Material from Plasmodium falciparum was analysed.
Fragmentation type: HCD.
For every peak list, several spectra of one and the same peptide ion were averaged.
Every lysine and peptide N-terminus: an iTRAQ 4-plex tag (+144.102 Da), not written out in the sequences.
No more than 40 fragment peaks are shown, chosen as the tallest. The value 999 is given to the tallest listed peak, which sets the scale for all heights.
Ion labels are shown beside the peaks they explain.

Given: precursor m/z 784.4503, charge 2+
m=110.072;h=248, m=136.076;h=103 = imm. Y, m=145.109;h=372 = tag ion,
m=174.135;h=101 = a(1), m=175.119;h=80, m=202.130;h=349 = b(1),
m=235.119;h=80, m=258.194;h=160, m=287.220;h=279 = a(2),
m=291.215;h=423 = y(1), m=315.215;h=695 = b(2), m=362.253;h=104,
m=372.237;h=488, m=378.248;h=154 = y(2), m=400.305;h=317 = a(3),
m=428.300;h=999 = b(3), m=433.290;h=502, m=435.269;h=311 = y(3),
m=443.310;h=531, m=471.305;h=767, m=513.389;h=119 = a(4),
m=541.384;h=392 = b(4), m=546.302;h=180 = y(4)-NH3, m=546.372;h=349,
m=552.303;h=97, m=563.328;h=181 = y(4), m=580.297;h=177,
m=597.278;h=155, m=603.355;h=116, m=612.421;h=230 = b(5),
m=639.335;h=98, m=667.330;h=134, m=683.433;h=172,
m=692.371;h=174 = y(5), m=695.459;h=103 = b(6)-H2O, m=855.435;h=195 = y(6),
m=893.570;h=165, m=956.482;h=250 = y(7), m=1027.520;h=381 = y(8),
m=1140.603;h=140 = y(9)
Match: GILIATYEQGSK, near certain, 99%
Mods: only the fixed ones; Chemical formula: C65[13C]6H118N16[15N]2O21; Monoisotopic mass: 1566.8861 Da; Residues whose order the peaks leave open: none